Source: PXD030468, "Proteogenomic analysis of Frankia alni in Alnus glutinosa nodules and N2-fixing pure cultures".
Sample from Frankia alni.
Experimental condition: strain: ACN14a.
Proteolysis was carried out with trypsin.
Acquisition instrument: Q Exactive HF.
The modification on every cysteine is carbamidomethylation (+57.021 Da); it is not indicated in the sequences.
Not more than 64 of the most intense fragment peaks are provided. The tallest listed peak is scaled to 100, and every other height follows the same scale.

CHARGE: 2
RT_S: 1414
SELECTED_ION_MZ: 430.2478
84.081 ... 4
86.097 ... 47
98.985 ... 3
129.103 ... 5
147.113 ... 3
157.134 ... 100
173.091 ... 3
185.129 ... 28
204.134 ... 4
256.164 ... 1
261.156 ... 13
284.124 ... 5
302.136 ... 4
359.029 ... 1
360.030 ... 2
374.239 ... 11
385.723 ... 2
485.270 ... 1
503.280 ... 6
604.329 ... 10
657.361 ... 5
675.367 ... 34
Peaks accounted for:
- y1 +K, 147.113
- y2 +G, 204.134
- y3 +G, 261.156
- y4 +L, 374.239
- y5 +E, 503.280
- y6 +T, 604.329
- y7 +A, 675.367
- b2 +AI, 185.129
- b3 +A, 256.164
- y1-H2O, 129.103
- y5-H2O, 485.270
- y7-H2O, 657.361
- y8-H2O²⁺, 385.723
- a2, 157.134
- int(AT), 173.091
- int(ATE-H2O), 284.124
- int(ATE), 302.136
- imm. K-NH3, 84.081
- imm. L/I, 86.097
Rank 1: AIATELGGK, probability 0.99
Elemental formula: C37H66N10O13 | Explained intensity: 98% | Backbone bonds with an ion: 7 of 8 | Source protein: Succinate--CoA ligase [ADP-forming] subunit beta (sucC, Q0RRK0) | Species: Frankia alni | Neutral mass: 858.481 Da